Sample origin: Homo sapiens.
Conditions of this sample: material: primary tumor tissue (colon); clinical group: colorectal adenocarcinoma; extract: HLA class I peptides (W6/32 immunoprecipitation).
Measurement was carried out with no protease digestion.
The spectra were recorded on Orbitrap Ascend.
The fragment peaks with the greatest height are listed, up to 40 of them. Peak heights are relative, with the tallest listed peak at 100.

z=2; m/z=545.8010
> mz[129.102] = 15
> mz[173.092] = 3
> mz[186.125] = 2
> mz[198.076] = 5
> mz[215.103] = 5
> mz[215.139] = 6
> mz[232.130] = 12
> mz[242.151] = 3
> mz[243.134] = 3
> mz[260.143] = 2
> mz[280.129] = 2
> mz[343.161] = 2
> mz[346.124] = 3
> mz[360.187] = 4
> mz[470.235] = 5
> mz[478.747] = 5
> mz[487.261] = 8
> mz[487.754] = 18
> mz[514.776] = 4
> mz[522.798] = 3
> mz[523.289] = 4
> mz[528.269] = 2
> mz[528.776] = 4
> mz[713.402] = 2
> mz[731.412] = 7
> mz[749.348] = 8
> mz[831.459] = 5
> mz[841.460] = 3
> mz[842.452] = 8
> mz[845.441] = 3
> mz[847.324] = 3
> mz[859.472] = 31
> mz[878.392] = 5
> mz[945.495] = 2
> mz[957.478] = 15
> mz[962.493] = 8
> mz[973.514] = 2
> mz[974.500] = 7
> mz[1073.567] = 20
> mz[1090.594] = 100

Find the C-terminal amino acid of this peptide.
V, valine.

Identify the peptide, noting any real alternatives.
KMKETLQNV (confidence 0.99)

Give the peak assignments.
215.103 -> y2-NH3; 232.130 -> y2; 260.143 -> b2; 343.161 -> y3-NH3; 360.187 -> y3; 478.747 -> b8-NH3^2; 487.261 -> b8^2; 713.402 -> b6-H2O; 731.412 -> b6; 831.459 -> y7; 841.460 -> b7-H2O; 842.452 -> b7-NH3; 859.472 -> b7; 962.493 -> y8; 973.514 -> b8; 1090.594 -> prec

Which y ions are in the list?
y2, y3, y7 and y8.

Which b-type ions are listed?
b2, b6, b7 and b8.

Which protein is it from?
Spartin (SPART, Q8N0X7), residues 80 to 88.